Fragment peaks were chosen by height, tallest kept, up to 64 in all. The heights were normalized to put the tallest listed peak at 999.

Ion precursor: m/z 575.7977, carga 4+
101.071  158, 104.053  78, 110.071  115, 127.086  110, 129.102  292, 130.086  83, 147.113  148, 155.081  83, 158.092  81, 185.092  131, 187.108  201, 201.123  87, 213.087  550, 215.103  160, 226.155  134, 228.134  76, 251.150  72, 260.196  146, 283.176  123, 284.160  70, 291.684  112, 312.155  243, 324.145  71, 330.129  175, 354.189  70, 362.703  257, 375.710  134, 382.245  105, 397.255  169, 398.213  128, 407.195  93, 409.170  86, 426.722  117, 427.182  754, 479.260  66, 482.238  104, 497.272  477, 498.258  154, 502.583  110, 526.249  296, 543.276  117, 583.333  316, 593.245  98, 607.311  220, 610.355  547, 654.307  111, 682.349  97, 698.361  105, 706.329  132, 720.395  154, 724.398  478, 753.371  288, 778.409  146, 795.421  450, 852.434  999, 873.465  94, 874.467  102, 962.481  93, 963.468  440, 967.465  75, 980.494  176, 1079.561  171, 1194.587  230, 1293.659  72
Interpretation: GPKVDINAPDVDVQGPDWHLK - secure
Mods: none; Elemental formula: C103H158N28O32; Calculated monoisotopic mass: 2299.1597 Da; Share of listed intensity explained: 78%; Bond coverage: 18 of 20; From protein: Neuroblast differentiation-associated protein AHNAK (AHNAK, Q09666); Residues the ladder does not order: G1-P2, P9-D10
Fragment ions: Q immonium = 101.071 | H immonium = 110.071 | a2 = 127.086 | y1-H2O = 129.102 | y1-NH3 = 130.086 | y1 = 147.113 | b2 = 155.081 | PD-CO internal = 185.092 | VD-CO internal = 187.108 | PD internal = 213.087 | VD internal = 215.103 | PK internal = 226.155 | IN internal = 228.134 | HL internal = 251.150 | y2 = 260.196 | b3 = 283.176 | PDV internal = 312.155 | WH internal = 324.145 | DVD internal = 330.129 | b7-NH3²⁺ = 354.189 | b7²⁺ = 362.703 | b4 = 382.245 | y3 = 397.255 | y6²⁺ = 398.213 | y7²⁺ = 426.722 | PDVD internal = 427.182 | b5-H2O = 479.260 | y8-NH3²⁺ = 482.238 | b5 = 497.272 | y13³⁺ = 502.583 | PDVDV internal = 526.249 | y4 = 583.333 | b6 = 610.355 | PDVDVQ internal = 654.307 | y5 = 698.361 | b7 = 724.398 | b8-NH3 = 778.409 | y7 = 852.434 | y8-H2O = 962.481 | y8-NH3 = 963.468 | y8 = 980.494 | y9 = 1079.561 | y10 = 1194.587 | y11 = 1293.659
Probable co-eluting peptide: IKVTTSQDMLSIMEK (3+, m/z 575.30): y3 = 407.195 | y5 = 607.311 | y6 = 720.395 | b8 = 873.465

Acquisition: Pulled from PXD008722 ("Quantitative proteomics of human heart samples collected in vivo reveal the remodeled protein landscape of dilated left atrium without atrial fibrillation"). The sample analysed here came from Homo sapiens. The sample: material: right atrium biopsy; clinical group: mitral valve regurgitation; fraction: 1. For digestion, trypsin was used. The measurements used Q Exactive as the mass spectrometer and HCD for fragmentation.